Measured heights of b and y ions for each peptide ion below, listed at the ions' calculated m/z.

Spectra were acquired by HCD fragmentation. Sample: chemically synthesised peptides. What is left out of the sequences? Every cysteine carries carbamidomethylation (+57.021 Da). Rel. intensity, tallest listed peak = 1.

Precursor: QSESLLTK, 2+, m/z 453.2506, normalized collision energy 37
147.1128(0.650) = y1
216.0979(0.030) = b2
248.1605(1.000) = y2
361.2445(0.400) = y3
474.3286(0.160) = y4
561.3607(0.320) = y5
690.4033(0.120) = y6
777.4352(0.080) = y7

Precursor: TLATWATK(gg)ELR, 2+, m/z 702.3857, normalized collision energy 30
175.1190(0.120) = y1
215.1390(0.630) = b2
286.1761(0.300) = b3
288.2030(0.110) = y2
387.2238(0.150) = b4
417.2456(0.100) = y3
509.2774(0.160) = y7++
559.8013(0.120) = y8++
573.3031(0.020) = b5
595.3198(0.170) = y9++
644.3402(0.020) = b6
651.8619(0.030) = y10++
659.3835(0.170) = y4
760.4312(0.550) = y5
831.4683(1.000) = y6
987.5258(0.010) = b8
1017.5476(0.710) = y7
1116.5684(0.010) = b9
1118.5953(0.560) = y8
1189.6324(0.560) = y9
1229.6525(0.010) = b10

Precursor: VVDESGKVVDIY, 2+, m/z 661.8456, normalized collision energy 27
182.0812(1.000) = y1
199.1441(0.980) = b2
295.1652(0.290) = y2
314.1711(0.360) = b3
407.7189(0.010) = b8++
410.1922(0.030) = y3
443.2137(0.090) = b4
457.2531(0.020) = b9++
509.2606(0.020) = y4
514.7666(0.360) = b10++
530.2457(0.050) = b5
571.3086(0.020) = b11++
587.2672(0.020) = b6
715.3621(0.360) = b7
736.4240(0.020) = y6
793.4454(0.100) = y7
814.4305(0.220) = b8
880.4775(0.170) = y8
913.4989(0.190) = b9
1009.5201(0.080) = y9
1028.5259(0.950) = b10
1124.5470(0.590) = y10
1141.6100(0.190) = b11
1223.6154(0.060) = y11

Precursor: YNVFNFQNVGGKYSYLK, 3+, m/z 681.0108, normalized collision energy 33
147.1128(0.160) = y1
260.1969(0.120) = y2
278.1135(1.000) = b2
377.1819(0.140) = b3
423.2602(0.060) = y3
458.2504(0.030) = y8++
507.7846(0.020) = y9++
510.2922(0.100) = y4
564.8060(0.030) = y10++
628.8353(0.050) = y11++
638.2933(0.030) = b5
673.3555(0.110) = y5
684.8384(0.030) = b12++
702.3695(0.110) = y12++
759.3910(0.130) = y13++
785.3617(0.010) = b6
801.4505(0.030) = y6
832.9252(0.150) = y14++
858.4720(0.070) = y7
882.4594(0.040) = y15++
915.4935(0.430) = y8
939.4809(0.020) = y16++
1014.5618(0.120) = y9
1128.6047(0.180) = y10
1256.6633(0.060) = y11
1403.7318(0.030) = y12
1517.7747(0.020) = y13